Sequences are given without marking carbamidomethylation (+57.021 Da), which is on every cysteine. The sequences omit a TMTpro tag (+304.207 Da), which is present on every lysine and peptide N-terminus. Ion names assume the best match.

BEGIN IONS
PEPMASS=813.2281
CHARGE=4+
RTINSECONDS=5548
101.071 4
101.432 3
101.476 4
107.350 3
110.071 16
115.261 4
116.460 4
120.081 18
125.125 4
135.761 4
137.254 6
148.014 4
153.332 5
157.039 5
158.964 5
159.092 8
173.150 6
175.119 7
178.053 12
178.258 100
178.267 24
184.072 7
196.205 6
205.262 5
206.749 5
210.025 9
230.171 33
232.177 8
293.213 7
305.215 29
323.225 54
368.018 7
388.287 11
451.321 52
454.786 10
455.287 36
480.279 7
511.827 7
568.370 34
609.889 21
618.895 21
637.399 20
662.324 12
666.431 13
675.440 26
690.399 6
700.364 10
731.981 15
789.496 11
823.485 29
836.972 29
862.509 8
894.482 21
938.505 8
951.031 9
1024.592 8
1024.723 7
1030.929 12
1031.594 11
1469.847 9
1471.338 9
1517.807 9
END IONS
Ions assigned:
- 159.092: imm(W)
- 305.215: whole tag
- 451.321: y1
- 455.287: b3++
- 511.827: b4++
- 568.370: b5++
- 609.889: b6-H2O++
- 618.895: b6++
- 637.399: y2
- 666.431: b7-H2O++
- 675.440: b7++
- 731.981: b8++
- 789.496: b9++
- 823.485: y3
- 836.972: y8++
- 894.482: y9++
- 938.505: y4
- 951.031: y10++
Call: KGDILTLLN[Deamidated]STNKDWWK
Probability: 98%
PTMs: deamidation on N9; Chemical formula: C125[13C]28H245N27[15N]8O40; Calculated mass: 3248.8915 Da; Error: -2.5 ppm; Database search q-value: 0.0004; Taxon: Mus musculus; Residues the ladder does not order: K1-D3, S10-K13

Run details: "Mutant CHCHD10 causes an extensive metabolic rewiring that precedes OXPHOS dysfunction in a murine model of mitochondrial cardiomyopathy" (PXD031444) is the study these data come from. The sample comes from Mus musculus. Conditions of this sample: material: heart. The proteins underwent trypsin digestion. These are HCD spectra acquired on Orbitrap Fusion Lumos.